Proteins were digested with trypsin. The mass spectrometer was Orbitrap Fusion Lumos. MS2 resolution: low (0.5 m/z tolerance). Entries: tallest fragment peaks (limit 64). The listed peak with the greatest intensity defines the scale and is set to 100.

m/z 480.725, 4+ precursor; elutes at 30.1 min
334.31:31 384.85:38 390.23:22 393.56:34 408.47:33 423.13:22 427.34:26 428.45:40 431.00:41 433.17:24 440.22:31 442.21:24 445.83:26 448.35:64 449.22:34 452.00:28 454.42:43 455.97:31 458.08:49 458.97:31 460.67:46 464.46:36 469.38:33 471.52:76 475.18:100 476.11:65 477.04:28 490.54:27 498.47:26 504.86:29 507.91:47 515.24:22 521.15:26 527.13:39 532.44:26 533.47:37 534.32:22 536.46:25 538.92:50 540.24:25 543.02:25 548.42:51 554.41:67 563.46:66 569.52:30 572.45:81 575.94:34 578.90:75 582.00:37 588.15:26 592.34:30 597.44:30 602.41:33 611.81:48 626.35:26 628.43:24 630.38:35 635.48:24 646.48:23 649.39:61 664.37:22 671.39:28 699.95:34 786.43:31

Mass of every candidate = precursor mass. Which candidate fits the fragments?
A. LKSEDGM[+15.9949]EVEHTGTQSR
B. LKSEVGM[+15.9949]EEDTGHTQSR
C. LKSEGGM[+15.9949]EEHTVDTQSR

Answer: A

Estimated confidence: 99%
Labelled peaks:
mz,ion
572.45,y10++
649.39,y6
548.42,y5
507.91,y9++
630.38,b6
786.43,y7
390.23,y3